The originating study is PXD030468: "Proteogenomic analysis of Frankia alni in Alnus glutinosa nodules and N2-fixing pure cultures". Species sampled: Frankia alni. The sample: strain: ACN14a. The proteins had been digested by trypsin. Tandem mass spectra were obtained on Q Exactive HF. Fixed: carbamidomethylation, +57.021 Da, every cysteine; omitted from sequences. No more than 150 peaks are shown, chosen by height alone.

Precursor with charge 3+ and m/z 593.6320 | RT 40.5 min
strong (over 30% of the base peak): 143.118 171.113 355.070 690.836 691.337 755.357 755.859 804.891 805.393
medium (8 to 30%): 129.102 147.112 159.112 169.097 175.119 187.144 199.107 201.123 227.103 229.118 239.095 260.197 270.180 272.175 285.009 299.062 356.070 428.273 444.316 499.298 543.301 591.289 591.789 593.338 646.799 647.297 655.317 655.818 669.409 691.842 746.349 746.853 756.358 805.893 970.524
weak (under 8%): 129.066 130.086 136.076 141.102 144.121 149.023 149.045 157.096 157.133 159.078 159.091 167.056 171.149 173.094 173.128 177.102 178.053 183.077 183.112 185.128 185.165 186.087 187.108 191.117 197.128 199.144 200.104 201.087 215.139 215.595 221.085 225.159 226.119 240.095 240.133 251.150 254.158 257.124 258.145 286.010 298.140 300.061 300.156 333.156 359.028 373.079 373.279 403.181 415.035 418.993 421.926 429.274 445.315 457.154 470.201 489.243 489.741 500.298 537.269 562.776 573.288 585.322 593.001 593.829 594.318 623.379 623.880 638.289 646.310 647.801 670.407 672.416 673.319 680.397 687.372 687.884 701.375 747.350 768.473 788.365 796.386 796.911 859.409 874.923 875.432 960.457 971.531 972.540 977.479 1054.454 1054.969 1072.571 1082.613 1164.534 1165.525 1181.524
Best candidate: AVVEAQGFTAFDDRPR
How sure: very high
Monoisotopic mass: 1777.8747 Da | Matched intensity: 56% | Backbone bonds with an ion: 10 of 15 | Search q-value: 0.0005 | Measured neutral mass: 1777.874 Da | Residues whose order the peaks leave open: A1-V2, T9-D12, R14-P15
Assignments: a2 (143.118), a2 iso1 (144.121), b2 (171.113), VV-CO internal (171.149), TA internal (173.094), y1 (175.119), EA-H2O internal (183.077), QG internal (186.087), VV internal (199.144), AQ internal (200.104), EA internal (201.087), VE-CO internal (201.123), VE internal (229.118), AQG internal (257.124), b3 (270.180), VEA internal (300.156), QGF internal (333.156), y3 (428.273), y3 iso1 (429.274), y8++ (489.243), y8++ iso1 (489.741), y4 (543.301), y9++ (562.776), y10++ (591.289), y10++ iso1 (591.789), y11-H2O++ (646.310), y11-NH3++ (646.799), y11-NH3++ iso1 (647.297), y11-NH3++ iso2 (647.801), y11++ (655.317), y11++ iso1 (655.818), y12++ (690.836), y12++ iso1 (691.337), y12++ iso2 (691.842), y13-H2O++ (746.349), y13-H2O++ iso1 (746.853), y13-H2O++ iso2 (747.350), y13++ (755.357), y13++ iso1 (755.859), y13++ iso2 (756.358), y6-NH3 (788.365), y14-NH3++ (796.386), y14++ (804.891), y14++ iso1 (805.393), y14++ iso2 (805.893), y7-NH3 (859.409), y8-NH3 (960.457), y8 (977.479), y10-NH3 (1164.534)